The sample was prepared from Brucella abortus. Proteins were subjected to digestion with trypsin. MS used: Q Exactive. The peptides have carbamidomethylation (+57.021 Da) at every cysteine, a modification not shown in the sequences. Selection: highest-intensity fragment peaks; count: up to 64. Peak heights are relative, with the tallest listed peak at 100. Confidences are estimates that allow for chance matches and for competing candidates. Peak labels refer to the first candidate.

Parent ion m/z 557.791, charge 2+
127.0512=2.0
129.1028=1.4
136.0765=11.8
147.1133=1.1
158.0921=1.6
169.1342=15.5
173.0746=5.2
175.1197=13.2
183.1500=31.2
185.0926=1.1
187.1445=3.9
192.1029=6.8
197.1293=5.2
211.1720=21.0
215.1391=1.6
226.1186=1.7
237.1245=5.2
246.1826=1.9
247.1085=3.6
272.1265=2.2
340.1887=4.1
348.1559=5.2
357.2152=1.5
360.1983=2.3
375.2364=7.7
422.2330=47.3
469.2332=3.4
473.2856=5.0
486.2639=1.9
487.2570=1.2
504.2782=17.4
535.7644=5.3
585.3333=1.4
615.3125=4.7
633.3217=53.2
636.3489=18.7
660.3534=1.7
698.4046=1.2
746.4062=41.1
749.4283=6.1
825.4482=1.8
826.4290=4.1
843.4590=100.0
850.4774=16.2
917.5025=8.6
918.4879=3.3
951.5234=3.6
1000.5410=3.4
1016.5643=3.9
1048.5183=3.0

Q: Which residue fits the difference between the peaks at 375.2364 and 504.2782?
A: With a residue mass of 129.0426, glutamate (E) matches the gap of 129.0418.

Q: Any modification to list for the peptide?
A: None to report.

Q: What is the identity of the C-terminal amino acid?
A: Arginine, symbol R.

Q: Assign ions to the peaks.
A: y7 (843.46) | y5 (633.32) | y7++ (422.23) | y6 (746.41) | y4 (504.28) | int VP-CO (169.13) | y1 (175.12) | y3 (375.24) | int VP (197.13) | y5-H2O (615.31) | int PLE (340.19) | y7-NH3 (826.43) | int PLEE (469.23) | b3 (272.13) | y4-H2O (486.26) | y7-H2O (825.45) | y1-NH3 (158.09) | y4-NH3 (487.26)

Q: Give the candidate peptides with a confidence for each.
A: GDVPLEESIR
Probability correct: 0.99

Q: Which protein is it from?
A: Exodeoxyribonuclease 7 small subunit (xseB, Q57ET6), residues 32 to 41.

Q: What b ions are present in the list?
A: b3.

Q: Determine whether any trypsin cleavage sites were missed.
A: Count: 0.